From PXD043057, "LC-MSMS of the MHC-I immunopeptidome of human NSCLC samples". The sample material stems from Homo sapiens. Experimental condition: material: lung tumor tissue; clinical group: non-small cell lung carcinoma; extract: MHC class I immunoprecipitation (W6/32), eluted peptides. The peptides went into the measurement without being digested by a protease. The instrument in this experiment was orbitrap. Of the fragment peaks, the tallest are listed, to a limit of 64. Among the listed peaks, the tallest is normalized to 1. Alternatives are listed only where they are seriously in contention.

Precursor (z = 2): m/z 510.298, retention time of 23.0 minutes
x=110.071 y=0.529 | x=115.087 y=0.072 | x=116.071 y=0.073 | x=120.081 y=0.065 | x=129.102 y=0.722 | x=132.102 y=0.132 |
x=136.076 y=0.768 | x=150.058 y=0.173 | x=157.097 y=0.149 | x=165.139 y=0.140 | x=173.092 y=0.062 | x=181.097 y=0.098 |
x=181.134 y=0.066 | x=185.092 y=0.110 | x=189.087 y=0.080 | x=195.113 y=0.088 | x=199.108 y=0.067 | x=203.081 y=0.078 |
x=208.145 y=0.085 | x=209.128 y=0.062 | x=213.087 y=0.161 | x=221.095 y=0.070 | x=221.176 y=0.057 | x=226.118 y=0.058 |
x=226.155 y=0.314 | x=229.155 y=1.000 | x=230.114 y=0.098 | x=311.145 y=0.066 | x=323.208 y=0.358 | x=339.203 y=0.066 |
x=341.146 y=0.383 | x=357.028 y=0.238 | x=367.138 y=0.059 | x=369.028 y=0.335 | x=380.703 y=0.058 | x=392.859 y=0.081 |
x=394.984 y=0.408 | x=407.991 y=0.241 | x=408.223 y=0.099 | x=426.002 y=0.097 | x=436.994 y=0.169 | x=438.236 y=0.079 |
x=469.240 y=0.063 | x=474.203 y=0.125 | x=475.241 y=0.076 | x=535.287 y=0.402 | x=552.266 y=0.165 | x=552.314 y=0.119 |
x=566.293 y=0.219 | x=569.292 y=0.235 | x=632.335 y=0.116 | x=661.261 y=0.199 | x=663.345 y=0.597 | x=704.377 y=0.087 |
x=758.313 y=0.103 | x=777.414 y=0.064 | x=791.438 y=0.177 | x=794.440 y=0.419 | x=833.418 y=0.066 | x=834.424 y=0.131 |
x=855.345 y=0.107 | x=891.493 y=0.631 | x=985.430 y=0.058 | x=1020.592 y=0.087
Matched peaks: [(229.155, "y2"), (891.493, "y8"), (663.345, "int. PPKPDQ"), (794.440, "y7"), (535.287, "int. PPKPD"), (341.146, "int. PDQ"), (323.208, "b3"), (226.155, "b2"), (569.292, "y5"), (566.293, "int. PKPDQ"), (791.438, "b7"), (552.266, "y5-NH3"), (132.102, "y1"), (208.145, "b2-H2O"), (438.236, "int. PKPD"), (339.203, "y3-H2O"), (777.414, "y7-NH3"), (469.240, "int. KPDQ"), (209.128, "b2-NH3")]
Top hit: KPPKPDQPL
Confidence: 0.99
Other contenders: -
Mods: none
Elemental formula: C47H78N12O13
Calculated monoisotopic mass: 1018.5811 Da
Share of listed intensity explained: 44%
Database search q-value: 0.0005
Protein's organism: Homo sapiens
Neutral mass: 1018.581 Da
Order not shown by the fragments: P5-Q7